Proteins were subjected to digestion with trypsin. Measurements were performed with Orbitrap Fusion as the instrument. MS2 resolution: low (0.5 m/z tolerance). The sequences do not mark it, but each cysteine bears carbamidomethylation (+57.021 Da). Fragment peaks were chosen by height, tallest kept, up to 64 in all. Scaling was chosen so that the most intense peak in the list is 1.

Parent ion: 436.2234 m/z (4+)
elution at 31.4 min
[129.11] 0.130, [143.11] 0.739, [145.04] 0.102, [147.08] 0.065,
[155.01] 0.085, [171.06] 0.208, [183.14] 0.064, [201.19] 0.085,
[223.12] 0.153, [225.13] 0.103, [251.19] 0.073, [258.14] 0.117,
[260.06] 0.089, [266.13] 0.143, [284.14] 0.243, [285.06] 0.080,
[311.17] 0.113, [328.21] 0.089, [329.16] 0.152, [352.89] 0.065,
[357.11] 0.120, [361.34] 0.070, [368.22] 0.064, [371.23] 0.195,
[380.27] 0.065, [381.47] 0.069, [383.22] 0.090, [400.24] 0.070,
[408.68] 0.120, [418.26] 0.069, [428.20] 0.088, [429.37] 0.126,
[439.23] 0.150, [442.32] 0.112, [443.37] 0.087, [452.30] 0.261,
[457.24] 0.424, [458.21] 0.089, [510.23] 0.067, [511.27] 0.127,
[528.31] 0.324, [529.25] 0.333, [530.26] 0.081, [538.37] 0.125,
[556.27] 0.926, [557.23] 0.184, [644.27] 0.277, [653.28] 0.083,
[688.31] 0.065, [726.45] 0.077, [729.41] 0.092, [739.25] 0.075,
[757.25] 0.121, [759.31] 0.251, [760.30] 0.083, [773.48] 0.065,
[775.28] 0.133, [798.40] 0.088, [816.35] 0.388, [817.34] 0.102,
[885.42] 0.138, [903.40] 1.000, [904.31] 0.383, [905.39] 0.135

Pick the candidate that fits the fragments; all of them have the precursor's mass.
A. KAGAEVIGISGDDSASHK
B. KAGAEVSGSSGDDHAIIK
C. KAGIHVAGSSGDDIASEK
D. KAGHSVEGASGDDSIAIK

KAGAEVIGISGDDSASHK (A). b and y ions matched to peaks: 21 for A, 10 for B, 7 for C and 11 for D.

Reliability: 99%
Marked peaks: 903.40: y9; 556.27: b6; 457.24: b5; 816.35: y8; 904.31: y9 M+1; 529.25: y5; 528.31: a6 or y11-H2O++; 644.27: y6; 452.30: y9++; 759.31: y7; 284.14: y2; 371.23: y3; 557.23: b6 M+1; 439.23: b5-H2O; 266.13: y2-H2O; 129.11: y1-H2O or b3++; 511.27: y5-H2O; 408.68: y8++; 311.17: b4-NH3; 442.32: y4; 817.34: y8 M+1; 458.21: b5 M+1; 328.21: b4; 760.30: y7 M+1; 530.26: y5 M+1; 726.45: b8; 147.08: y1; 380.27: y7++; 183.14: b2-NH3